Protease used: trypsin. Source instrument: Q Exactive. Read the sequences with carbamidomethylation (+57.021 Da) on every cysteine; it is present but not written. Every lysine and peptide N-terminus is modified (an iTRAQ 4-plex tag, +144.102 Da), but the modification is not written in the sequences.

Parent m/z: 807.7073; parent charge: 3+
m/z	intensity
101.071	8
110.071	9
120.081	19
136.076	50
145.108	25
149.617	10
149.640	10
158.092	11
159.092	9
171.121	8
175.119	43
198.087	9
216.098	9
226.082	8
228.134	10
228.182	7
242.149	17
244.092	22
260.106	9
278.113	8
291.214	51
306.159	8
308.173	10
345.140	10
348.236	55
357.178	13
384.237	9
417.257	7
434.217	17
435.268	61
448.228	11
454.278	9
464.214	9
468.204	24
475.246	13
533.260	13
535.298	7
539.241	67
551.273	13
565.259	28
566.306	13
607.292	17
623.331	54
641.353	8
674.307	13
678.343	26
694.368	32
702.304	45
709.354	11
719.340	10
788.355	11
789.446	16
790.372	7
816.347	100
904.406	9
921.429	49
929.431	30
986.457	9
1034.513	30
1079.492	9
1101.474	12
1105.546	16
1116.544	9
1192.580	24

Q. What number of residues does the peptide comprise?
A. It contains 19 residues.

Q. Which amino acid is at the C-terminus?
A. Arginine, R.

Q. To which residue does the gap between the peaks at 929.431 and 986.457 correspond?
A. The step is 57.026; glycine (G) has residue mass 57.021 and matches it.

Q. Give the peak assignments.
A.
  816.347 b(5)
  539.241 b(3)
  136.076 imm(Y)
  921.429 y(7)
  702.304 b(4)
  175.119 y(1)
  1034.513 y(8)
  929.431 b(6)
  565.259 y(4)
  678.343 y(5)
  145.108 tag ion
  1192.580 y(10)
  468.204 b(2)
  244.092 internal-DQ
  434.217 y(3)
  1105.546 y(9)
  357.178 internal-INE
  674.307 a(4)
  1101.474 b(8)
  788.355 a(5)
  158.092 y(1)-NH3
  228.134 internal-NI
  308.173 b(1)
  216.098 internal-QS
  986.457 b(7)
  904.406 y(7)-NH3
  260.106 internal-MQ
  198.087 internal-QS-H2O
  306.159 y(2)
  101.071 imm(Q)
  278.113 internal-YN

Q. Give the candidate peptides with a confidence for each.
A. {"YCAYNIGDQSAINELMQMR": "99%"}

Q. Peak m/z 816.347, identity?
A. For m/z 816.347, the assignment is b(5): the first 5 residues (YCAYN), charge 1+.